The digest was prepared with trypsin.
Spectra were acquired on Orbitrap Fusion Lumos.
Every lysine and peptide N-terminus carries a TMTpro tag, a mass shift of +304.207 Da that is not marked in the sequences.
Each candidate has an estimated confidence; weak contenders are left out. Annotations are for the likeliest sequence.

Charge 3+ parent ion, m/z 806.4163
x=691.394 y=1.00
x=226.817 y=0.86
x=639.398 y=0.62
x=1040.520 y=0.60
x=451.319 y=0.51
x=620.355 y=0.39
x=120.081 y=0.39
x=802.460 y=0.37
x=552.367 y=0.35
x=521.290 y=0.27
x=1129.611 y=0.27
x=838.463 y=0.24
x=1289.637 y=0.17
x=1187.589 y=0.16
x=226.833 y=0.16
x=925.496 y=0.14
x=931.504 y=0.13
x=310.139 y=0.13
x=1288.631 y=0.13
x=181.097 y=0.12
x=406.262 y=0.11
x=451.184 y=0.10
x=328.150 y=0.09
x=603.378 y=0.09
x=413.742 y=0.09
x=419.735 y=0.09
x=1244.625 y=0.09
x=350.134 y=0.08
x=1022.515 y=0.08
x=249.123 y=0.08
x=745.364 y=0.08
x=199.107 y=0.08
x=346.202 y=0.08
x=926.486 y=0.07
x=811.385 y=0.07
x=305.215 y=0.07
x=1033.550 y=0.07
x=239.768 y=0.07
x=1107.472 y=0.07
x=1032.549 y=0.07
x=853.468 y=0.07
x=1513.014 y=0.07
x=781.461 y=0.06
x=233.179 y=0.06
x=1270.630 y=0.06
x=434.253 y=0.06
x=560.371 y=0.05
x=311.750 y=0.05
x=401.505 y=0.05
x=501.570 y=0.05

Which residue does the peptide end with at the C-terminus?
K, that is, lysine.

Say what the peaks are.
451.319 -> y1 +K, 552.367 -> y2 +T, 639.398 -> y3 +S, 802.460 -> y4 +Y, 931.504 -> y5 +E, 1032.549 -> y6 +T, 1129.611 -> y7 +P, 406.262 -> b1 +T, 521.290 -> b2 +N[Deamidated], 620.355 -> b3 +V, 691.394 -> b4 +A, 838.463 -> b5 +F, 925.496 -> b6 +S, 1040.520 -> b7 +D, 1187.589 -> b8 +F, 1288.631 -> b9 +T, 1022.515 -> b7-H2O, 1270.630 -> b9-H2O, 181.097 -> int TP-H2O, 199.107 -> int TP, 249.123 -> int FT, 310.139 -> int PTE-H2O, 328.150 -> int PTE, 350.134 -> int FSD, 451.184 -> int SDFT, 120.081 -> imm. F, 305.215 -> whole tag, 1033.550 -> y6 isotope, 1289.637 -> b9 isotope

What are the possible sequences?
TN[Deamidated]VAFSDFTPTEYSTK
Estimated confidence: 0.99
Other contenders: none close

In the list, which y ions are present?
y1, y2, y3, y4, y5, y6 and y7.

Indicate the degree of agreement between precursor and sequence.
The computed m/z is 806.4171; the error is therefore -1.0 ppm.